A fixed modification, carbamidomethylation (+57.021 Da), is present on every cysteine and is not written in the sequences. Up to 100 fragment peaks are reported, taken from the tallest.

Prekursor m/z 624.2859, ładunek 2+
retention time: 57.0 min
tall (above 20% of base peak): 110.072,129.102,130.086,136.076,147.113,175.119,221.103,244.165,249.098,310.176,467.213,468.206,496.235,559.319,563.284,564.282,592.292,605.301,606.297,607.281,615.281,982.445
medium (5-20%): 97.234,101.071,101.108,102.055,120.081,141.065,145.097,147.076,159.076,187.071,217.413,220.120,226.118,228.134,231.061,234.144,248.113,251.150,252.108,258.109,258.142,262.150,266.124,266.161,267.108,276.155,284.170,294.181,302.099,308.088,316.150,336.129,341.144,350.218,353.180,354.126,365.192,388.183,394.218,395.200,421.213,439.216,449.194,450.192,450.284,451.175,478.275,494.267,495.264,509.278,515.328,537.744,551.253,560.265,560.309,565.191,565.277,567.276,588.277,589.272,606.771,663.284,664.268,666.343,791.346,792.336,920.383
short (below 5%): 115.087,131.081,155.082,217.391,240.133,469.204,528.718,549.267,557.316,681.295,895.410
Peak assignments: {"y1": 147.113, "y2": 310.176, "y3": 439.216, "y4": 567.276, "y5": 666.343, "y7": 895.410, "y8": 982.445, "b2": 266.124, "b6": 681.295, "b6²⁺": 341.144, "y1-H2O": 129.102, "y1-NH3": 130.086, "y3-H2O": 421.213, "y4-H2O": 549.267, "y9-H2O²⁺": 551.253, "b2-H2O": 248.113, "b2-NH3": 249.098, "b3-NH3": 336.129, "b4-H2O": 449.194, "b5-NH3": 565.191, "b6-H2O": 663.284, "b6-NH3": 664.268, "b7-H2O": 791.346, "b7-NH3": 792.336, "b8-H2O": 920.383, "a1": 101.071, "precursor-H2O²⁺": 615.281, "imm. K": 101.108, "imm. E": 102.055, "imm. H": 110.072, "imm. Y": 136.076}
Interpretation: QHSNDVQEYK
Match confidence: 99%
Precursor error: -0.5 ppm
Share of listed intensity explained: 34%
Bond coverage: 7 of 9
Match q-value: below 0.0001
Species: Danio rerio
Residues whose order the peaks leave open: Q1-H2, N4-D5

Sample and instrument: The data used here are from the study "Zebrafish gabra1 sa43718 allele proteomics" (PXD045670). Derived from Danio rerio. Experimental condition: material: whole brain homogenate. The peptides come from proteins digested with trypsin. What were the spectra measured on? Q Exactive.